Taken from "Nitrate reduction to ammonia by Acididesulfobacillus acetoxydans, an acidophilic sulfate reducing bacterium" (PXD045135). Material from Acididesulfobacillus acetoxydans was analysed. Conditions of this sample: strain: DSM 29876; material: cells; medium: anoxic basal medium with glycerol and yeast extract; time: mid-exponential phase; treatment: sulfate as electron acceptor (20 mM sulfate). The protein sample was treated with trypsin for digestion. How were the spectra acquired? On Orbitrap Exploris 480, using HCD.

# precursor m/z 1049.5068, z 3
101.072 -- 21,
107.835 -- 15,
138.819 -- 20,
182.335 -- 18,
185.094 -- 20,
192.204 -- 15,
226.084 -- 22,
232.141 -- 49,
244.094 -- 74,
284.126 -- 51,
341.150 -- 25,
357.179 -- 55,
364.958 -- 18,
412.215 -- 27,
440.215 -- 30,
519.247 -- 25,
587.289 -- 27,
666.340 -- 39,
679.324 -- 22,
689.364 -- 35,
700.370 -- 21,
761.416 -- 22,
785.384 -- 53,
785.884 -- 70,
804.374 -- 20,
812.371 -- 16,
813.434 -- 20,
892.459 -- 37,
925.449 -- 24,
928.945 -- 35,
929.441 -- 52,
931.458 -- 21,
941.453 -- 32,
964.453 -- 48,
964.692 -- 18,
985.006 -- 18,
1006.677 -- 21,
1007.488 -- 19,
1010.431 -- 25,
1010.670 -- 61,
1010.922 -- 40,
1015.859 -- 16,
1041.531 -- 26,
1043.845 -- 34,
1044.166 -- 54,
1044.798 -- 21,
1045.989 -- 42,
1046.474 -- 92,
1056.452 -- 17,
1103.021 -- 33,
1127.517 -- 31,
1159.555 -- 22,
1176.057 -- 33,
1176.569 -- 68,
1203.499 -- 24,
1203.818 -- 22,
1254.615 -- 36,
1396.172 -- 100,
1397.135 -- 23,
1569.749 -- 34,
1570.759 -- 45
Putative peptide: QDLPADGVFIYAGTEPNAQFAHDGLTADGR
Chance of being right: 0.90
Other possibilities: -
PTMs: none; Monoisotopic mass: 3145.4741 Da; Precursor error: +7.8 ppm; Intensity explained: 47%; Bonds covered: 13 of 29; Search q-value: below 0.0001; From protein: Thioredoxin reductase (DEACI_2540, A0A8S0X5R1); Species: Acididesulfobacillus acetoxydans; Neutral mass: 3145.499 Da; Residues whose order the peaks leave open: Q1-D2, P4-V8, F9-I10, G13-E15, P16-Q19, F20-A21, G24-L25, T26-D28, G29-R30
Peaks accounted for: 101.072 (a1), 226.084 (b2-18), 232.141 (y2), 244.094 (b2), 284.126 (int(PAD)), 341.150 (int(EPN)), 357.179 (b3), 440.215 (int(PADGV)), 519.247 (y5), 587.289 (int(PADGVF)), 689.364 (y7), 785.384 (y15(2+)), 785.884 (y15(2+) isotope), 804.374 (y8), 925.449 (b9-18), 928.945 (y18(2+)), 929.441 (y18(2+) isotope), 941.453 (y9), 964.453 (y19(2+)), 1043.845 (parent-17(3+)), 1045.989 (y20(2+)), 1159.555 (y11), 1176.057 (y22(2+)), 1569.749 (y15), 1570.759 (y15 isotope)